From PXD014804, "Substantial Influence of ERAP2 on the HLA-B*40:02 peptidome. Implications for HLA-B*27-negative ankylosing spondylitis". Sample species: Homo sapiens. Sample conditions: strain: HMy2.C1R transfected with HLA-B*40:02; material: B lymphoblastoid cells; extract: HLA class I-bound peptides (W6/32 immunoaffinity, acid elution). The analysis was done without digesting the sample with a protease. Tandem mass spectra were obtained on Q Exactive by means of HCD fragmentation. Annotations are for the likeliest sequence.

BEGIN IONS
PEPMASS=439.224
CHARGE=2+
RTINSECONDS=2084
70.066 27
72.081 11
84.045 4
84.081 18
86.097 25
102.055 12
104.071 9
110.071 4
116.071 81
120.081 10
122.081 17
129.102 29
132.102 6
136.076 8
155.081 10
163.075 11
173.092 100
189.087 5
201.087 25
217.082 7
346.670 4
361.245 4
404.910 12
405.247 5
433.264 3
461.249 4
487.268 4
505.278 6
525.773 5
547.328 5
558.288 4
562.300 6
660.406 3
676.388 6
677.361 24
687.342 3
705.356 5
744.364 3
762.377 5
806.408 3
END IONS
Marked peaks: y1 +P at 116.071, y2 +G at 173.092, y7 at 677.361, y8 +E at 806.408, b2 +AE at 201.087, b6 at 558.288, b7 +F at 705.356, b8 +G at 762.377, y2-H2O at 155.081, b7-H2O at 687.342, b8-H2O at 744.364, imm(P) at 70.066, imm(E-H2O) at 84.045, imm(K-NH3) at 84.081, imm(E) at 102.055, imm(F) at 120.081
Candidate peptides:
1. AEKAGTFGP (0.99)
Formula: C39H60N10O13
Theoretical neutral mass: 876.4341 Da
Share of listed intensity explained: 63%
Bonds covered: 5 of 8
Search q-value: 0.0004
Observed mass: 876.433 Da
Order not fixed by the main ion series: K3-T6